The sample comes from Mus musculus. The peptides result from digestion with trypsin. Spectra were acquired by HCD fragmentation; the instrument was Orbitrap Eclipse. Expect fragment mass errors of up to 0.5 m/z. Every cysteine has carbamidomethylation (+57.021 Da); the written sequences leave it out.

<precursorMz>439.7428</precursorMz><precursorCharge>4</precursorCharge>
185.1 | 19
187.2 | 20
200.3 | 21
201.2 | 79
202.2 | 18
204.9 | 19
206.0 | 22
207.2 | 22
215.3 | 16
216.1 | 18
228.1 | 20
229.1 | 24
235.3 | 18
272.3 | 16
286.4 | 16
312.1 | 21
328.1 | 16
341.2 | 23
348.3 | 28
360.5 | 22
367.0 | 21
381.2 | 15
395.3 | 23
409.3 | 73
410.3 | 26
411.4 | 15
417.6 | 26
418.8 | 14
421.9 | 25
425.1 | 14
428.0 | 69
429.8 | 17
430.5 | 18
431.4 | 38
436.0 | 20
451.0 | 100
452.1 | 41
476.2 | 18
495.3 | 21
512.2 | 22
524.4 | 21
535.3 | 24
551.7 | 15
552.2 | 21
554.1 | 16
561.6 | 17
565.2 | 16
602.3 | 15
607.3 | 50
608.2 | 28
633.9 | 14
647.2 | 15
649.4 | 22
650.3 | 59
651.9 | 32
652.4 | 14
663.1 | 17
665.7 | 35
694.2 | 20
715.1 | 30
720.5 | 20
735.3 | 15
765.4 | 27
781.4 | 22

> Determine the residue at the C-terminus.
The residue is arginine (R).

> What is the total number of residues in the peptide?
Residue count: 16.

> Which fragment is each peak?
312.1 -> y2; 409.3 -> y3; 652.4 -> y6; 495.3 -> y9^2; 665.7 -> y12^2; 715.1 -> y13^2; 328.1 -> b3; 187.2 -> a2; 524.4 -> y4 or b5-NH3; 410.3 -> y3 M+1

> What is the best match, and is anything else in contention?
VDIVNLLLSHGADPHR - 0.99